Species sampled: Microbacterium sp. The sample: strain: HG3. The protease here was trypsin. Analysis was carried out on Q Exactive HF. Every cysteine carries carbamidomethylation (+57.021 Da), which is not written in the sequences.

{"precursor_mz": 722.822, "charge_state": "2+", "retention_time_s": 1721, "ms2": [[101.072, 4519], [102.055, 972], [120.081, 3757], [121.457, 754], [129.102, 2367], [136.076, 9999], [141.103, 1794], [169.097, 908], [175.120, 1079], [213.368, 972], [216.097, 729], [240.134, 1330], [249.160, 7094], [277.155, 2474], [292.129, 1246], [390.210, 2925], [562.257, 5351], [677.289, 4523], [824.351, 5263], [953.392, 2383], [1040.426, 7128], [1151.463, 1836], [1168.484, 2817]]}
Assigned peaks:
175.120: y1
390.210: y3
562.257: y5
677.289: y6
824.351: y7
953.392: y8
1040.426: y9
1168.484: y10
277.155: b2
1151.463: y10-NH3
249.160: a2
216.097: QS internal
292.129: YQ internal
101.072: immonium Q
102.055: immonium E
120.081: immonium F
136.076: immonium Y
Proposed sequence: LYQSEFN[Deamidated]GDQSR - very high
Chemical formula: C61H89N17O24; Intensity explained: 89%; Bonds covered: 8 of 11; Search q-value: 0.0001; Measured neutral mass: 1443.629 Da